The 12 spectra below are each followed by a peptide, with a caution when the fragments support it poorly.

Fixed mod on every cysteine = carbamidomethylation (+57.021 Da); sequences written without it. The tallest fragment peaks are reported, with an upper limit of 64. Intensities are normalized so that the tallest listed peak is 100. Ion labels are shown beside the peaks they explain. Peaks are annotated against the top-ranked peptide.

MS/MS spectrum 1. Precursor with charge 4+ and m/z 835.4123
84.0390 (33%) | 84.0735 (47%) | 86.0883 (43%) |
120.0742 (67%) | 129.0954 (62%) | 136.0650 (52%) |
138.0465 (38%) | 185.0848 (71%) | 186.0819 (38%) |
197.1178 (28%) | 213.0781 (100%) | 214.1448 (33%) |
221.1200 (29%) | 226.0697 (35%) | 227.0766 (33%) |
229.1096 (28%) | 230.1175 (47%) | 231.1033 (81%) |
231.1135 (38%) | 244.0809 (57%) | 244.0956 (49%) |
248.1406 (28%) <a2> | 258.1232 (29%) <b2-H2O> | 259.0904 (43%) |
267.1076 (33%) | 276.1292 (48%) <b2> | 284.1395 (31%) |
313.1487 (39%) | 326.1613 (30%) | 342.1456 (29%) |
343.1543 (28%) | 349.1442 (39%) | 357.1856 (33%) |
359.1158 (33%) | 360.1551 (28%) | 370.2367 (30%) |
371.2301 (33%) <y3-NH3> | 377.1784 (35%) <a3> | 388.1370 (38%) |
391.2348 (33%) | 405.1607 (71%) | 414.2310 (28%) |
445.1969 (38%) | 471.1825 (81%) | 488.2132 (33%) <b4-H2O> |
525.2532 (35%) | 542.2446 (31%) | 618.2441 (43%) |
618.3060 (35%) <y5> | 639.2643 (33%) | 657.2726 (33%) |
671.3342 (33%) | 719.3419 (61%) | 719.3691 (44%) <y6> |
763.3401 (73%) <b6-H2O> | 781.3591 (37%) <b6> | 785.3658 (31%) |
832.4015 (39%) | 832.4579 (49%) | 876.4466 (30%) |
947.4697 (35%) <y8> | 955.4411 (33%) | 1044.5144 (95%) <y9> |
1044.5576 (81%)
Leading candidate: QFETFQILNEKGEVVNEAAM[Oxidation]PDLTDDQLK
Match confidence: 0.60
Alternative assignments: anything else (0.40)

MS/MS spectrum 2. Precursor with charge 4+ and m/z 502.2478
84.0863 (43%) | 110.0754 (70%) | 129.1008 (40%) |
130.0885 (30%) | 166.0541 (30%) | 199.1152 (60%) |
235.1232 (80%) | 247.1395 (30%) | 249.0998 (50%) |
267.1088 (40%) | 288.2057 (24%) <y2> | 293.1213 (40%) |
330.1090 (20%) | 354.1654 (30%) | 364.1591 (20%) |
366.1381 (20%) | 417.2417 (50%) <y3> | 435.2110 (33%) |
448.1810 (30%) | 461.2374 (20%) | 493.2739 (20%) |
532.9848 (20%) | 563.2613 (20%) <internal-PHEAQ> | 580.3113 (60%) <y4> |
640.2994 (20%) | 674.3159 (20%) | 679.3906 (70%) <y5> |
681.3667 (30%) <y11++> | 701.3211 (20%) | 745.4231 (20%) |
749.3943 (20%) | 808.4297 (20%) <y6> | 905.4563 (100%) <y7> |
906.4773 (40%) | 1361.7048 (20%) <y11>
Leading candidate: GSEHPHEAQKPEVYELR
Match confidence: 0.90
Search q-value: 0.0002

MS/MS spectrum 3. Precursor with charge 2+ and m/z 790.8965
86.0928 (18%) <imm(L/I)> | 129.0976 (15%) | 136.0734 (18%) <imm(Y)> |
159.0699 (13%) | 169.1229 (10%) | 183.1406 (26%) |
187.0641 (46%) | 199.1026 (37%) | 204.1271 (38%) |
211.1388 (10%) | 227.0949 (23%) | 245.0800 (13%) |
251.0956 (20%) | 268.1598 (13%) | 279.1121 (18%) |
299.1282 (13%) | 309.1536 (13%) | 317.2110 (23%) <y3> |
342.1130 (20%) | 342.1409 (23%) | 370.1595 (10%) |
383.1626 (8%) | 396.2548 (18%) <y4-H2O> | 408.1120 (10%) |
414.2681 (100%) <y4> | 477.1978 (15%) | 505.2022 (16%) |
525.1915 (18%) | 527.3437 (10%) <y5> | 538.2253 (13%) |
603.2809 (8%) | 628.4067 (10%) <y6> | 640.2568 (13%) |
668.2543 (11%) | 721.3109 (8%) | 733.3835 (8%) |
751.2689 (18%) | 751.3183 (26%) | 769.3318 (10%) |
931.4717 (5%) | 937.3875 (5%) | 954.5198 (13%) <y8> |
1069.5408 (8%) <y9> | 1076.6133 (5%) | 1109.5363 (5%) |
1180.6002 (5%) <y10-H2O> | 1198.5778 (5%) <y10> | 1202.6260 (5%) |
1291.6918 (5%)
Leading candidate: GEVPEDYYTIPLGK
Match confidence: 0.90
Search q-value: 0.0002

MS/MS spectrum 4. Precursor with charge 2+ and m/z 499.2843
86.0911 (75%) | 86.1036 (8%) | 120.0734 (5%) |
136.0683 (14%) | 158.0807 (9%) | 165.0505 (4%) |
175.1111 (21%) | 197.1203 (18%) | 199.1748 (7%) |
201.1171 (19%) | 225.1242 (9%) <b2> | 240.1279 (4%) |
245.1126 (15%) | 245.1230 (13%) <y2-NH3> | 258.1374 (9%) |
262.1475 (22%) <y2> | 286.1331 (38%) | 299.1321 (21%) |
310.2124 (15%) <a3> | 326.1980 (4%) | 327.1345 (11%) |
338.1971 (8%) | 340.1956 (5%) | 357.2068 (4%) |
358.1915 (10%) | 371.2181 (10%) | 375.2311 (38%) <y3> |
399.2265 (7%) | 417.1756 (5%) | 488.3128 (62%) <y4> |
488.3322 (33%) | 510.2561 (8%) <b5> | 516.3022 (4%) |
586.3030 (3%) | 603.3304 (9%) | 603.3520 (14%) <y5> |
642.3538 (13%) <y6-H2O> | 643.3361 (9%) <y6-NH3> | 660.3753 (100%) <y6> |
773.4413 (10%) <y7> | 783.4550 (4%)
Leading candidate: [Gln->pyro-Glu]-QLIGDILSR
Match confidence: 0.99
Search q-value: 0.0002

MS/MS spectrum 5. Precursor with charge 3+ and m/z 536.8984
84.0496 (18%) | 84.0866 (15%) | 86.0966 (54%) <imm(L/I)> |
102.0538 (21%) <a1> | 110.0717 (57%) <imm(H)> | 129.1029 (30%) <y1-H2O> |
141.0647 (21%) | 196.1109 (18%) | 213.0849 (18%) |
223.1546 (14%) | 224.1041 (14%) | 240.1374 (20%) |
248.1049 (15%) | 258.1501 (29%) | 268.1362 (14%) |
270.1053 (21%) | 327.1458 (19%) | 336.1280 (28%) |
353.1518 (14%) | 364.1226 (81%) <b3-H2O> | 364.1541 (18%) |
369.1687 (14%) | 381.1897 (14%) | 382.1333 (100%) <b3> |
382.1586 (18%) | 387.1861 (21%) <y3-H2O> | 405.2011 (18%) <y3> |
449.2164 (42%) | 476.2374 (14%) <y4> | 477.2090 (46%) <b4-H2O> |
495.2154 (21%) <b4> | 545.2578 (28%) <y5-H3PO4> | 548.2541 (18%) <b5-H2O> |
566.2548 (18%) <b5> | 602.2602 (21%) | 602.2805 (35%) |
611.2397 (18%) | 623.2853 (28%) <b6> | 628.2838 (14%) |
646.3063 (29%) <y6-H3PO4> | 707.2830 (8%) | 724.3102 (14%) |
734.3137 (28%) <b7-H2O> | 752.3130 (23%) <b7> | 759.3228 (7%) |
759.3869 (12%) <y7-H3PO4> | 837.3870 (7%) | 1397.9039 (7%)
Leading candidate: EDHIAGEITS[Phospho]AEEK
Match confidence: 0.70
Alternative assignments: EDHIAGEIT[Phospho]SAEEK (0.30)

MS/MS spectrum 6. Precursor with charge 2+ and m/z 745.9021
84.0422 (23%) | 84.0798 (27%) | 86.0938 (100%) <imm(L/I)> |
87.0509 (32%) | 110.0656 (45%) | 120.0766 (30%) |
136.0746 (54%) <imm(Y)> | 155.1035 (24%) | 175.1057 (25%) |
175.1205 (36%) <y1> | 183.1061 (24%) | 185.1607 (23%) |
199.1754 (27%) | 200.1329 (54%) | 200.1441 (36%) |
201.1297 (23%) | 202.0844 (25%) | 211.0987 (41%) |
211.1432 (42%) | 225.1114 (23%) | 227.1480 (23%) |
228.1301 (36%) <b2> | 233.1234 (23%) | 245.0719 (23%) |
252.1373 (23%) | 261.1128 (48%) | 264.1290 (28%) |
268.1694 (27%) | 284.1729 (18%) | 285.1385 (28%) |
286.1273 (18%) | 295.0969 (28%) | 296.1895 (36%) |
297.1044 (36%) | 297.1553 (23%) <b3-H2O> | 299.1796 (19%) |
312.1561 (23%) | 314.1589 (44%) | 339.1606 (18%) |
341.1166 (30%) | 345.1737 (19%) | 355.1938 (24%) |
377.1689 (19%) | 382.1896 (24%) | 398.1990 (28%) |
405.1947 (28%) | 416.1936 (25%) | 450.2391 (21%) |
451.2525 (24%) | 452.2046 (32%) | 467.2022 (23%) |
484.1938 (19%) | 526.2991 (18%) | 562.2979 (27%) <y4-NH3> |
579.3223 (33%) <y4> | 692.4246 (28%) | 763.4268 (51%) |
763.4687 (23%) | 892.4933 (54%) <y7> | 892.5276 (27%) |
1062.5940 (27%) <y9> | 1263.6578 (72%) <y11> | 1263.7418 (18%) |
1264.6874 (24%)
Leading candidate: NISNGLEAIQYLR
Match confidence: 0.90
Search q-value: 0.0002

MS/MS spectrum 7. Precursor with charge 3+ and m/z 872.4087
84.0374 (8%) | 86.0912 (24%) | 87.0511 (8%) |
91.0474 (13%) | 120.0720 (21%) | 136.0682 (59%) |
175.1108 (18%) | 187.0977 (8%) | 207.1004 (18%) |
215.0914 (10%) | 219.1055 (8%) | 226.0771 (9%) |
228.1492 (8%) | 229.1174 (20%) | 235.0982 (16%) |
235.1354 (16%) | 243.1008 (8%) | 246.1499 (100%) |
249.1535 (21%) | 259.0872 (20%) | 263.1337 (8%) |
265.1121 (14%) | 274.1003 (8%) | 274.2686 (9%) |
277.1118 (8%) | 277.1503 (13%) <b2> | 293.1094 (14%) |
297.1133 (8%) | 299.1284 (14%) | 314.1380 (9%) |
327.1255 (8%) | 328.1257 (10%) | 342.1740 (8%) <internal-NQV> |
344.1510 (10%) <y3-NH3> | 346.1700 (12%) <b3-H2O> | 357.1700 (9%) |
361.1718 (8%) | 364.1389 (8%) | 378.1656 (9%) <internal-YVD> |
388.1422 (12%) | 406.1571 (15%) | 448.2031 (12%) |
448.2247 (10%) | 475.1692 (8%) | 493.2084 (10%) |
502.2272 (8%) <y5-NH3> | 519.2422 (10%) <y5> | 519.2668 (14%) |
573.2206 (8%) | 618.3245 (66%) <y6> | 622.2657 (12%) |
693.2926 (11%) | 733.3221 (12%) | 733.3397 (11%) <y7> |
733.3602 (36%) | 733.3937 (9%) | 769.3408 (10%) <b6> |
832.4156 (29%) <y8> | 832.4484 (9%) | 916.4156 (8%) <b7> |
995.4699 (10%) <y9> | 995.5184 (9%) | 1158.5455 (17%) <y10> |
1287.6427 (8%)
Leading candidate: IYSFEEFANQVEYYVDVASDAR
Match confidence: 0.90
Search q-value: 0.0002

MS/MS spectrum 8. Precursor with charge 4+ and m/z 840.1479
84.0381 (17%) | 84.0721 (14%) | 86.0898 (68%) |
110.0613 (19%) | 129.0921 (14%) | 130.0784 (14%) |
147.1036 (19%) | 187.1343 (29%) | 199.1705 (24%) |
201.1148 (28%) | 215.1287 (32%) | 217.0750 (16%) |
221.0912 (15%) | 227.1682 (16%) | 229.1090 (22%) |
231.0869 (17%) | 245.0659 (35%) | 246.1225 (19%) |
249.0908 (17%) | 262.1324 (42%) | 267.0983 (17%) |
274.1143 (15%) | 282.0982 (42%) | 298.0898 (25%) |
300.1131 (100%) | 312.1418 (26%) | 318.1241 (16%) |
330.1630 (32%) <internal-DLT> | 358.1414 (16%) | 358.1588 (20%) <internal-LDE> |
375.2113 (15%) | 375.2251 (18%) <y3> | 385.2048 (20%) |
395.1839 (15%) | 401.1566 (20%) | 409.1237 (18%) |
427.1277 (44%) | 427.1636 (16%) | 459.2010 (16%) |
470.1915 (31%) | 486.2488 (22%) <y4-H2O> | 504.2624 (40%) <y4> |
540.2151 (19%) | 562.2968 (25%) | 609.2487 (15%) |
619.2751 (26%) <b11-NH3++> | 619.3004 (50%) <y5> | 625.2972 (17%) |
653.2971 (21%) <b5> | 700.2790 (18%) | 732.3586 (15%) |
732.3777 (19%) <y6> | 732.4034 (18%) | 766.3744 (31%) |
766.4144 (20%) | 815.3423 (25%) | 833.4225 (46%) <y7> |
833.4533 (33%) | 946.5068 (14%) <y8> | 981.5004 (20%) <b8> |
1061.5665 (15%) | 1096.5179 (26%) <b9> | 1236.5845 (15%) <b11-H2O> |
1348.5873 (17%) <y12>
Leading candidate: IIEHCLSQDGTELTPSDLGDDDLTLDELDK
Match confidence: 0.90
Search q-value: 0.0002

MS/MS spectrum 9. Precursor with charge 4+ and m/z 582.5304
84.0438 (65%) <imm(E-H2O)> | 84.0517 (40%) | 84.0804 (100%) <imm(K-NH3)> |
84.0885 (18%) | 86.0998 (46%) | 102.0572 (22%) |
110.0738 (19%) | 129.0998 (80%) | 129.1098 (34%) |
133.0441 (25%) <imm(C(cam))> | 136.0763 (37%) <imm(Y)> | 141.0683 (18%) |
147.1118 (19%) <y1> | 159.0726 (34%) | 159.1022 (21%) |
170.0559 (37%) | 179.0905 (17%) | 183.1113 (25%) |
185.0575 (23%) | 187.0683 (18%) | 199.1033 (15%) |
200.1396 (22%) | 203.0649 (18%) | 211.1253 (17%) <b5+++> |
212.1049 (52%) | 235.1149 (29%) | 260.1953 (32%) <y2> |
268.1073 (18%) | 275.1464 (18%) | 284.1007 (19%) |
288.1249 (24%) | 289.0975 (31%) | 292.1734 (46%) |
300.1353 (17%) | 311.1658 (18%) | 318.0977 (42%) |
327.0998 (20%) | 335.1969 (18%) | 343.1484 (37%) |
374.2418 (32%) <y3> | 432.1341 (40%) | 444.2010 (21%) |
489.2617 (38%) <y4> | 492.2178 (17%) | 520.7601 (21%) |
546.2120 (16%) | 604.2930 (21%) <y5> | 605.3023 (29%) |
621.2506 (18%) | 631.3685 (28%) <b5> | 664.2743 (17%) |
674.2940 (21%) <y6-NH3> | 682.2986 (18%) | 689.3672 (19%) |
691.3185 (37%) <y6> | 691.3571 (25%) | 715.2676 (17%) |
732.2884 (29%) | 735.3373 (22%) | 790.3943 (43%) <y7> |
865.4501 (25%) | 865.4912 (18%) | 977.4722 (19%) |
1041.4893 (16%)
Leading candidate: KYKPNMTCQVTGEVSDDNLK
Match confidence: 0.90
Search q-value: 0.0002

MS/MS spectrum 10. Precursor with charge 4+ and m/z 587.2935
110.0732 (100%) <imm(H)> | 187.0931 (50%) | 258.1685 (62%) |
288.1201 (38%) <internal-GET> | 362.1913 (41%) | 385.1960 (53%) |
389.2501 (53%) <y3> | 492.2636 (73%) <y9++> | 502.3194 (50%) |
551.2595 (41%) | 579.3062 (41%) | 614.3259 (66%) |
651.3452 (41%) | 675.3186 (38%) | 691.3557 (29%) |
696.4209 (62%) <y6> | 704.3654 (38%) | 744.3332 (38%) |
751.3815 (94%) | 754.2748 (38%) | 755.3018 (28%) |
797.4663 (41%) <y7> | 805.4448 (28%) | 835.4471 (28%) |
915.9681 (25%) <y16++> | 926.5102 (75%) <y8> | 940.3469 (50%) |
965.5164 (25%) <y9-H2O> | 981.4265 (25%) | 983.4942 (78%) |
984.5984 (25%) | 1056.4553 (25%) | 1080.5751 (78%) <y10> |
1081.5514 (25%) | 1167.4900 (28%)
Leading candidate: VWDDHDRDVKPGETGHLLTR
Match confidence: 0.90
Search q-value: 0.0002

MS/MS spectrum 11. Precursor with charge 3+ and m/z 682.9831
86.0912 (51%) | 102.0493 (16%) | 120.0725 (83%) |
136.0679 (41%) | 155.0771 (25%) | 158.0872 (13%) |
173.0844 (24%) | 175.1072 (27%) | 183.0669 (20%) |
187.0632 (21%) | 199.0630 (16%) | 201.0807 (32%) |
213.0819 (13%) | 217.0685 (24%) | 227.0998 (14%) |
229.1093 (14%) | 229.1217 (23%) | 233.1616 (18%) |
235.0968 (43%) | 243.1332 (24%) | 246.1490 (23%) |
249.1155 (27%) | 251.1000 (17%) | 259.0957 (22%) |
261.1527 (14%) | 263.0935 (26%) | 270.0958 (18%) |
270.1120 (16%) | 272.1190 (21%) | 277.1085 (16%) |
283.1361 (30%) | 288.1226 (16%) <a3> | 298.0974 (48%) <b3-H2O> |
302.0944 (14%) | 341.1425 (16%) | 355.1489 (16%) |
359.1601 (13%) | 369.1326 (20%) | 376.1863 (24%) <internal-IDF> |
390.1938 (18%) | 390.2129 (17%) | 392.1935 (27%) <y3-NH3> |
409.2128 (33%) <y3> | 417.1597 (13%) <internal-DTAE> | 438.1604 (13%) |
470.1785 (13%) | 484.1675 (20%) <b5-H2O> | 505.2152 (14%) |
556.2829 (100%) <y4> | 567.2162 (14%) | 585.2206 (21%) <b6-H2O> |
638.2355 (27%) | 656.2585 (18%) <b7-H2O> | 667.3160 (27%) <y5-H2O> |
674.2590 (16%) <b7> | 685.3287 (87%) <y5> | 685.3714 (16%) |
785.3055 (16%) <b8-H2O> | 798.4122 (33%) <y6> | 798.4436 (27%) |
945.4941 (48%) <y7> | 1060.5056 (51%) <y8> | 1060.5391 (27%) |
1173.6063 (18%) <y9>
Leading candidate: EADADTAEAIDFLEFYAR
Match confidence: 0.90
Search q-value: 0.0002

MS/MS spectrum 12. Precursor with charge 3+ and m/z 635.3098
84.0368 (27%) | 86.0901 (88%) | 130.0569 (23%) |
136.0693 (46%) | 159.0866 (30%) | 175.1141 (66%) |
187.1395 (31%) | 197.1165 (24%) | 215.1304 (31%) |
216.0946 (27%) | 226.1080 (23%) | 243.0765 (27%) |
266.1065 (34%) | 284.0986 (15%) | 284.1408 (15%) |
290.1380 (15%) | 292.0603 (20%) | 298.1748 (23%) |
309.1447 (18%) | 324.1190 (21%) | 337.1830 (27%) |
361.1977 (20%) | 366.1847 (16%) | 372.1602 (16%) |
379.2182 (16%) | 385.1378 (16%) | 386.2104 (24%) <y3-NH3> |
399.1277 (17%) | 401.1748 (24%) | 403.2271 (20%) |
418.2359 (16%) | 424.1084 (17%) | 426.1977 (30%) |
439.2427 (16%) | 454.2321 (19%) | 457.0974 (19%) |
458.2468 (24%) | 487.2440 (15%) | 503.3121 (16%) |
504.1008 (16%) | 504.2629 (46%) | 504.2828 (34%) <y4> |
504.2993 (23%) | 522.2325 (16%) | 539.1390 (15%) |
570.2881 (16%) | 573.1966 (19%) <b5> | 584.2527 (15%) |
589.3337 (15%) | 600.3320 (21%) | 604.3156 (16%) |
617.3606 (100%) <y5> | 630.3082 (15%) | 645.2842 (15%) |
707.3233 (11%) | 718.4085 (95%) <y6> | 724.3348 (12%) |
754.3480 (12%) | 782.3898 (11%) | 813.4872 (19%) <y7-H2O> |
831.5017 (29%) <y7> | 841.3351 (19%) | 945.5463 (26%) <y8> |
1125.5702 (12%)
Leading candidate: NNNDDVWTNLTLTLDR
Match confidence: 0.90
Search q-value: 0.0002

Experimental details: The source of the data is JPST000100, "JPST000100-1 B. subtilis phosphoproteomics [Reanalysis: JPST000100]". The sample was sourced from Bacillus subtilis. Sample conditions: extract: phosphopeptide enrichment. The proteins had been digested by trypsin. Instrument: TripleTOF 5600.